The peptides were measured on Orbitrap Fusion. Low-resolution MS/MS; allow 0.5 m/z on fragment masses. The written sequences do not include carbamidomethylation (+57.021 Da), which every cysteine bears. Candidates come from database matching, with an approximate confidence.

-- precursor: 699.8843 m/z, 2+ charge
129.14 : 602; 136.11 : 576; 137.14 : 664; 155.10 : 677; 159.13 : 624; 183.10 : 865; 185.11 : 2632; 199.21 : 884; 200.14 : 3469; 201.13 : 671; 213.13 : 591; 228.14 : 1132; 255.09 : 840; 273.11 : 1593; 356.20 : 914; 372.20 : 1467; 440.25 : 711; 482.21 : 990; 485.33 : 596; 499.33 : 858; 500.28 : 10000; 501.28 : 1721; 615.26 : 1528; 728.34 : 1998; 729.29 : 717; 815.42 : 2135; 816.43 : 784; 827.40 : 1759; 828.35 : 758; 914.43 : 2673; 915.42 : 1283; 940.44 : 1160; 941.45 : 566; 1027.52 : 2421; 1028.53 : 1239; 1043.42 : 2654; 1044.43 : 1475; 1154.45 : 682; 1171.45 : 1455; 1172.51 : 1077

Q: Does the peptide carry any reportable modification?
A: Reportable modification: yes; a heavy SILAC label on R13.

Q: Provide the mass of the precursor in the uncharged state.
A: Using (m/z − 1.00728) × 2, the mass is 1397.754 Da.

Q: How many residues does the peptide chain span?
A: Residue count: 13.

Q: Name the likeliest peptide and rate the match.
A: GSQVLVTVDPAFR(+10), 99%

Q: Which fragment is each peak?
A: 185.11 [y1]; 255.09 [b3-H2O]; 273.11 [b3]; 372.20 [b4]; 482.21 [y4-H2O]; 485.33 [b5]; 500.28 [y4]; 501.28 [y4 iso1]; 615.26 [y5]; 815.42 [y7]; 816.43 [y7 iso1]; 914.43 [y8]; 915.42 [y8 iso1]; 1027.52 [y9]; 1028.53 [y9 iso1]

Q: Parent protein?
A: Pyruvate kinase PKLR (PKLR, P30613), residues 180 to 192.

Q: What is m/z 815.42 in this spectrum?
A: m/z 815.42 = y7; the last 7 residues (TVDPAFR), charge 1+.